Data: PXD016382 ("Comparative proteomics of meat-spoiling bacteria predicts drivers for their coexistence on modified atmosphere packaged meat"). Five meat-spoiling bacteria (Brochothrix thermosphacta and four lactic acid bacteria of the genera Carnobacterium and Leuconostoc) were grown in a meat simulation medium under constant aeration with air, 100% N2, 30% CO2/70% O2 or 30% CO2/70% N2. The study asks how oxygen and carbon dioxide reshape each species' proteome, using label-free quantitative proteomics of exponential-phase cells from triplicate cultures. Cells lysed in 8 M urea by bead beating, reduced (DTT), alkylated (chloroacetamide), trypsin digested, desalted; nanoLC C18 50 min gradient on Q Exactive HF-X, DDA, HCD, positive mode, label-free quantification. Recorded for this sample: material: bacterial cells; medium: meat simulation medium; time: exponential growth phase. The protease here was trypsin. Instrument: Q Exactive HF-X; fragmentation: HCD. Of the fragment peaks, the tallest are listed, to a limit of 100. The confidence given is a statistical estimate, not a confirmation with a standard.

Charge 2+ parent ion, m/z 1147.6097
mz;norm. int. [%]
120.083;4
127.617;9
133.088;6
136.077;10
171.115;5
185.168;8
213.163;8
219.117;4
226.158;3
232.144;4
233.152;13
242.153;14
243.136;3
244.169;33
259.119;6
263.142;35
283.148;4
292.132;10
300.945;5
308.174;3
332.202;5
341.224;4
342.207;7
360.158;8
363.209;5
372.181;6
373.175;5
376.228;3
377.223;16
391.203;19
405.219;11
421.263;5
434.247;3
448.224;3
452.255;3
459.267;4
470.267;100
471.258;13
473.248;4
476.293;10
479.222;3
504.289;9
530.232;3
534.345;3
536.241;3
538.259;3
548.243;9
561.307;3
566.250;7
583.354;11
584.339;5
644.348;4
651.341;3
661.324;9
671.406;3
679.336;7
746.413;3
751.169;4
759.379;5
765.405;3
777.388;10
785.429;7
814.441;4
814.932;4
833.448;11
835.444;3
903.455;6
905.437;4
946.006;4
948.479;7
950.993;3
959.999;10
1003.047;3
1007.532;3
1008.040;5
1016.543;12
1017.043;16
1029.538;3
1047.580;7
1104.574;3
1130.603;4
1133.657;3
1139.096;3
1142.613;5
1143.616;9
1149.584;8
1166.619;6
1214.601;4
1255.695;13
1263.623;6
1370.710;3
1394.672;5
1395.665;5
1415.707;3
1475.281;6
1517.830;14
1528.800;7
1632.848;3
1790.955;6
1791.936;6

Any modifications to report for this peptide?
Nope.

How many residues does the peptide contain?
It has 22 residues.

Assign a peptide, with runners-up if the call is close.
  IGAYVGTDPTADSLHLGHLIPF (confident, 99%)

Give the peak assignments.
263.14 y2
376.23 y3
1133.66 y10
1517.83 y14
1632.85 y15
171.12 b2
242.15 b3
405.22 b4
504.29 b5
561.31 b6
777.39 b8
903.46 b18++
960.00 b19++
1016.54 b20++
644.35 b7-H2O
759.38 b8-H2O
950.99 b19-H2O++
1007.53 b20-H2O++
377.22 a4
476.29 a5
1139.10 parent-NH3++
292.13 internal GAY
308.17 internal HLG
373.18 internal VGTD
391.20 internal GAYV
421.26 internal LHLG
120.08 imm(F)
136.08 imm(Y)
1008.04 b20-H2O++ M+1
1017.04 b20++ M+1

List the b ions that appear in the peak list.
b2, b3, b4, b5, b6, b8, b18, b19 and b20.

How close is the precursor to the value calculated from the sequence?
Since the calculated m/z is 1147.5944, the error works out to +13.3 ppm.

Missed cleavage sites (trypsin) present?
The peptide contains none.